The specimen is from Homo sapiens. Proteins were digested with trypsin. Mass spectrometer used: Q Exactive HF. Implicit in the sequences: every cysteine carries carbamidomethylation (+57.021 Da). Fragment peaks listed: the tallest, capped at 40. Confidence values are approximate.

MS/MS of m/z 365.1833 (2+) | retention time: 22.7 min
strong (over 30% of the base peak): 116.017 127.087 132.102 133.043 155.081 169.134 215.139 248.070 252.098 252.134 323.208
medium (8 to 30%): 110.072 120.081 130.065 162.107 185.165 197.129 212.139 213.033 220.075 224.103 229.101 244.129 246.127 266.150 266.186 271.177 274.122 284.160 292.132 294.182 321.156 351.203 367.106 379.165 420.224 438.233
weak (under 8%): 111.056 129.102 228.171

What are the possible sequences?
GPPVSCI
Assignment confidence: fairly confident

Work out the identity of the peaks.
mz,ion
132.102,y1
292.132,y2
379.165,y3
155.081,b2
252.134,b3
351.203,b4
438.233,b5
274.122,y2-H2O
420.224,b5-H2O
127.087,a2
323.208,a4
169.134,int(PV-CO)
197.129,int(PV)
220.075,int(SC-CO)
248.070,int(SC)
266.150,int(PVS-H2O)
284.160,int(PVS)
294.182,int(PPV)
133.043,immonium C(cam)

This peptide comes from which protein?
Lactotransferrin (LTF, P02788), residues 50 to 56; it is shared, with other genes numbering 1.